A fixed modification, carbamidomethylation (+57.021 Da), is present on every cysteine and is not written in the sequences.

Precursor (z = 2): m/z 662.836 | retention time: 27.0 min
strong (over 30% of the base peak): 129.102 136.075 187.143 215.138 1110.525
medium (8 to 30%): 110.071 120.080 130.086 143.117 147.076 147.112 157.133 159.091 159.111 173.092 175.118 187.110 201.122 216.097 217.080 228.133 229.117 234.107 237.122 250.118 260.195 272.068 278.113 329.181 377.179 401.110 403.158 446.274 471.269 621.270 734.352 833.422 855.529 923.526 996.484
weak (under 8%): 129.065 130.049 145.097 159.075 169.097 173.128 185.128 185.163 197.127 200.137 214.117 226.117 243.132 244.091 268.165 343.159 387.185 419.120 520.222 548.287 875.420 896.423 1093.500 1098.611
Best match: TINYVITDEEK
Posterior probability: 50%
Runners-up: TINYVLTDEEK (confidence 50%)
Leucine and isoleucine cannot be told apart here.
Observed mass: 1323.657 Da
Peak identities (first sequence): 147.11 y1; 520.22 y4; 621.27 y5; 734.35 y6; 833.42 y7; 996.48 y8; 1110.53 y9; 215.14 b2; 329.18 b3; 129.10 y1-H2O; 130.09 y1-NH3; 387.19 y3-H2O; 1093.50 y9-NH3; 197.13 b2-H2O; 187.14 a2; 377.18 int NYV; 136.08 Imm-Y

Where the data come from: Sample conditions: organism: human gut metagenome; material: feces (ex vivo cultured gut microbiota). The protease here was trypsin. Data were collected with HCD fragmentation on Orbitrap Exploris 480.